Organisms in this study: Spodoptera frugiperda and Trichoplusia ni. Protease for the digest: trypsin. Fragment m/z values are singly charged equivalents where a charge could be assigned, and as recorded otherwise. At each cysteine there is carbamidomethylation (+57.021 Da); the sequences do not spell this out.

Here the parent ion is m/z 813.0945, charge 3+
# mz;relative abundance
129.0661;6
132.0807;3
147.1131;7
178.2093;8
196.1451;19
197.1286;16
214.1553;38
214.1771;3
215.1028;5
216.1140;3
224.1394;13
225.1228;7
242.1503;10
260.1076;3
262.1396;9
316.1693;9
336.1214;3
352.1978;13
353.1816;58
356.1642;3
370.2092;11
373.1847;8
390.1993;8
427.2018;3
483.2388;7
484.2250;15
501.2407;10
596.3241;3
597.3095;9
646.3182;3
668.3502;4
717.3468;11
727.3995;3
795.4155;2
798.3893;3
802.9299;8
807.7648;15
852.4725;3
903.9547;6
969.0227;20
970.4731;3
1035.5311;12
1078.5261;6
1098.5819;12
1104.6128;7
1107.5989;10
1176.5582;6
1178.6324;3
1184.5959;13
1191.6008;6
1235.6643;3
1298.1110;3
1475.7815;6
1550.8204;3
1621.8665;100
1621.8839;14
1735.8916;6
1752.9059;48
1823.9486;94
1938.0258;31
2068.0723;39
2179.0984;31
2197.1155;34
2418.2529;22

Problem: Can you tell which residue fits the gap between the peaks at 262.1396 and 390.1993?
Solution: Observed difference: 128.0597. Matching residue: glutamine (Q). Residue mass: 128.0586.

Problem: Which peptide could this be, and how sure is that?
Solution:
1) QIQMLAMPALRPEQIAQQQDK [99%]

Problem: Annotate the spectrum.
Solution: y1 = 147.1131, y2 = 262.1396, y3 = 390.1993, y5 = 646.3182, y6 = 717.3468, y10 = 1184.5959, y12 2+ = 727.3995, y14 = 1621.8665, y15 = 1752.9059, y16 = 1823.9486, y17 2+ = 969.0227, y18 = 2068.0723, y19 2+ = 1098.5819, b2 = 242.1503, b3 = 370.2092, y14-NH3 2+ = 802.9299, y15-NH3 = 1735.8916, y16-NH3 2+ = 903.9547, y19-NH3 = 2179.0984, b2-H2O = 224.1394, b2-NH3 = 225.1228, b3-H2O = 352.1978, b3-NH3 = 353.1816, b4-H2O = 483.2388, b4-NH3 = 484.2250, b5-H2O = 596.3241, b5-NH3 = 597.3095, b6-NH3 = 668.3502, b11-H2O = 1235.6643, b14-H2O 2+ = 795.4155, a2 = 214.1553, QM internal = 260.1076, MLA internal = 316.1693

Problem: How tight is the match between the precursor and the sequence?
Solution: The error is 0.0 ppm relative to the theoretical m/z of 813.0945.

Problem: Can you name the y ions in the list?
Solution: y1, y2, y3, y5, y6, y10, y12, y14, y15, y16, y17, y18 and y19.

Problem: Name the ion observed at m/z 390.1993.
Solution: The ion y3 accounts for m/z 390.1993: the last 3 residues (QDK), charge 1+.